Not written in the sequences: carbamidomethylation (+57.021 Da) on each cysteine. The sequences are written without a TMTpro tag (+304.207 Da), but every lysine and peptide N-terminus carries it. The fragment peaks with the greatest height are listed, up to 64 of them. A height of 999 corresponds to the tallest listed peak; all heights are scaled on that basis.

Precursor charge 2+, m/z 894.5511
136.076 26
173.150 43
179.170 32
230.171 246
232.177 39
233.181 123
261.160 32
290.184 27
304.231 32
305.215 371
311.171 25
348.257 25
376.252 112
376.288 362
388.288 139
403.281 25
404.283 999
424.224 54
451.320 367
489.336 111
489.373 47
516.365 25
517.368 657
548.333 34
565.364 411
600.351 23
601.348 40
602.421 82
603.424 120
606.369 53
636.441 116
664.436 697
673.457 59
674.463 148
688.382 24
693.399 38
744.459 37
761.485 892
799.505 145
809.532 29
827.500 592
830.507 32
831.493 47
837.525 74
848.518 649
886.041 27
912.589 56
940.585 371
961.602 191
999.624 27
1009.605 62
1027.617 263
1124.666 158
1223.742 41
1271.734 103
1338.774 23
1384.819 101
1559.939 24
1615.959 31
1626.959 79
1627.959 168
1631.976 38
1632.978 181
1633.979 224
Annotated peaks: {"immonium Y": 136.076, "int LF": 261.160, "intact tag": 305.215, "int PVN": 311.171, "a1+": 376.288, "b1+": 404.283, "int LFY": 424.224, "y1+": 451.320, "a2+": 489.373, "b2+": 517.368, "y2-NH3+": 548.333, "y2+": 565.364, "a3+": 636.441, "b3+": 664.436, "y4-NH3+": 744.459, "y4+": 761.485, "a4+": 799.505, "b4+": 827.500, "y5-H2O+": 830.507, "y5-NH3+": 831.493, "y5+": 848.518, "precursor-NH3++": 886.041, "a5+": 912.589, "b5+": 940.585, "y6+": 961.602, "a6+": 999.624, "b6-H2O+": 1009.605, "b6+": 1027.617, "b7+": 1124.666, "b8+": 1223.742, "y8+": 1271.734, "y9+": 1384.819}
Candidates, best first:
1. VLFYISPVNK	confident
Modified residues: only the fixed ones; Elemental formula: C74[13C]14H140N14[15N]4O20; Theoretical neutral mass: 1787.0842 Da; Precursor error: +1.9 ppm; Intensity explained: 77%; Backbone bonds with an ion: 9 of 9; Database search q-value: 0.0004; From protein: Late secretory pathway protein AVL9 homolog (AVL9, Q8NBF6); Species: Homo sapiens

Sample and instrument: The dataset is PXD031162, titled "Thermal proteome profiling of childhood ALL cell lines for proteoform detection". The sample comes from Homo sapiens. Recorded for this sample: material: cells; health: childhood B cell precursor acute lymphoblastic leukemia; extract: soluble protein after heat treatment; fraction: 56. Digestion enzyme: trypsin. Instrument: Q Exactive HF (fragmentation by HCD).